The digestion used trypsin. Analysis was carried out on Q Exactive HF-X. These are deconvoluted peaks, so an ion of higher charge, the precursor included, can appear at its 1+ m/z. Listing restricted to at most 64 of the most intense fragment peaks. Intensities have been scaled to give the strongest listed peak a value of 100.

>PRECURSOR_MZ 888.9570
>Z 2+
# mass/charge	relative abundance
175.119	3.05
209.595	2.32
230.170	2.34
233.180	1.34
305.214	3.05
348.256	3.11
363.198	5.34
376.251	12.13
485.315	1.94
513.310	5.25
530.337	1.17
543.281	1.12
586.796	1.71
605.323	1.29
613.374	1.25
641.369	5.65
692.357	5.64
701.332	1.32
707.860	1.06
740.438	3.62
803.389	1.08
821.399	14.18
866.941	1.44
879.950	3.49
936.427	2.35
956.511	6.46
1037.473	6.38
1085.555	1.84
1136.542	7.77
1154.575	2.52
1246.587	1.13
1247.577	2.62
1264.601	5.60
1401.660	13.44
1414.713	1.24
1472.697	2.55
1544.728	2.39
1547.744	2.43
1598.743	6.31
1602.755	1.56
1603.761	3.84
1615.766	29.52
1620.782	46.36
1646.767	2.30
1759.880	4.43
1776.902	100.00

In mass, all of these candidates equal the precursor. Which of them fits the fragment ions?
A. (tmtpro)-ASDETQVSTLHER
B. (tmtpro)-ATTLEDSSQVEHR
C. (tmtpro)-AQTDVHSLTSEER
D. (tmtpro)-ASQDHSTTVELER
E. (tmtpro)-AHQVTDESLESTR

The answer is E. Match counts for b and y ions: 4 for A, 4 for B, 6 for C, 4 for D and 21 for E.

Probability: 99%
Matched peaks:
mz,ion
175.12,y1
305.21,cleaved tag
348.26,a1
363.20,y3
376.25,b1
485.32,a2
513.31,b2
543.28,b7(2+)
586.80,b8(2+)
605.32,y5
613.37,a3
641.37,b3
692.36,y6
701.33,y12(2+)
707.86,b10(2+)
740.44,b4
803.39,y7-18
821.40,y7
879.95,prec-18(2+)
936.43,y8
956.51,b6
1037.47,y9
1085.56,b7
1136.54,y10
1154.58,b8-18
1246.59,y11-18
1247.58,y11-17
1264.60,y11
1401.66,y12
1414.71,b10
1776.90,prec